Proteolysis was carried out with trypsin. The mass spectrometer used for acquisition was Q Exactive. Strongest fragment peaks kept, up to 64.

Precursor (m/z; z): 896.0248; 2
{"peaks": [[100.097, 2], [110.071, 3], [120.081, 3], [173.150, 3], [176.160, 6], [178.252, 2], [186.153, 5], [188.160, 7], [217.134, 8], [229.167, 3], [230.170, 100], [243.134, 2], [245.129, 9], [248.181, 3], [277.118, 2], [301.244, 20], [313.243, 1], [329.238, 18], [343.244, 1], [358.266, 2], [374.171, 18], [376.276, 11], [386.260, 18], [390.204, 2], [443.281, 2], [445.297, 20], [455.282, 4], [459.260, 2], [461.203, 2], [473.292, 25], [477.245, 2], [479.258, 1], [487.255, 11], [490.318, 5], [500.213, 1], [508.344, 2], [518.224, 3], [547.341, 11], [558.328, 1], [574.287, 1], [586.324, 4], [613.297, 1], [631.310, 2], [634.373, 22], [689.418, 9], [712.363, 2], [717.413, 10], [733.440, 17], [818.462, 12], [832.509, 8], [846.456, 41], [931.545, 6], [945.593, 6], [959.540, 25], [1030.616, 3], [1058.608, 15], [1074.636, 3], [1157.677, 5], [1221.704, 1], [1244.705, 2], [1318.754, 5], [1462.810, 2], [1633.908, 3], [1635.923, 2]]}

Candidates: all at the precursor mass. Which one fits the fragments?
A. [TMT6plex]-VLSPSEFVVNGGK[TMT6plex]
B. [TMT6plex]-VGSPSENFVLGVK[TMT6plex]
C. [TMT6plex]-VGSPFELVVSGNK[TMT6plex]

C
Matched b and y ions per candidate: 4 for A, 7 for B and 20 for C.

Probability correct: 99%
Identified fragments: 230.170 intact tag; 846.456 b6; 473.292 b3; 959.540 b7; 634.373 y4; 301.244 a1; 445.297 a3; 374.171 PFE internal; 329.238 b1; 386.260 b2; 733.440 y5; 1058.608 b8; 818.462 a6; 376.276 y1; 547.341 y3; 487.255 PFEL internal; 717.413 b5; 245.129 PF internal; 689.418 a5; 217.134 PF-CO internal; 832.509 y6; 931.545 a7; 945.593 y7; 1157.677 b9; 490.318 y2; 1318.754 y10; 455.282 b3-H2O; 586.324 PFELV internal; 1030.616 a8; 1074.636 y8; 120.081 Imm-F; 461.203 SPFE internal; 358.266 a2; 390.204 FEL internal; 277.118 FE internal; 1462.810 y12; 243.134 EL internal; 1244.705 b10; 1221.704 y9